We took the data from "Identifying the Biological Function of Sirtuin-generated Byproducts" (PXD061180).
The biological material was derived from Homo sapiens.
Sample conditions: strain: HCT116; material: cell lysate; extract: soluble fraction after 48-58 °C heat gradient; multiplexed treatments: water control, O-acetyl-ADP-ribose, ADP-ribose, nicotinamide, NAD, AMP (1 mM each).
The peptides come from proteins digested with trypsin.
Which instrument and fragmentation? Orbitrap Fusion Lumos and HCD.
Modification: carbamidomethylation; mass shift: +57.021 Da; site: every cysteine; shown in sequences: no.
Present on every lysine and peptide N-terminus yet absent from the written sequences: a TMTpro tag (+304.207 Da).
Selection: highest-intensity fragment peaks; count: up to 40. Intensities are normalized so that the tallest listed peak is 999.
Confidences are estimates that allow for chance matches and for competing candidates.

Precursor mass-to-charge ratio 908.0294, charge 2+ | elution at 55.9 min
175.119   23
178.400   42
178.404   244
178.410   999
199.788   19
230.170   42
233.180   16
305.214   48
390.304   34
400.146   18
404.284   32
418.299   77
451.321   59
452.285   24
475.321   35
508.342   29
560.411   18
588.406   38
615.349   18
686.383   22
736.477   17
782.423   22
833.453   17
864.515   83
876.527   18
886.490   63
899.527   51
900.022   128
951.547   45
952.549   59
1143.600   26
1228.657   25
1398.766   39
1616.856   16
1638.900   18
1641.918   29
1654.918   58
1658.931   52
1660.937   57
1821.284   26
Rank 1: IGIFESPTGTGK, confident
Modified residues: only the fixed ones; Chemical formula: C70[13C]14H137N15[15N]4O24; Theoretical neutral mass: 1814.0435 Da; Bonds covered: 7 of 11; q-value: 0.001; Neutral mass: 1814.044 Da; Residues whose order the peaks leave open: F4-E5, P7-T10
Peak annotations: [(305.21, "cleaved tag"), (390.30, "a1"), (418.30, "b1"), (451.32, "y1"), (475.32, "b2"), (508.34, "y2"), (560.41, "a3"), (588.41, "b3"), (864.52, "b5"), (951.55, "b6")]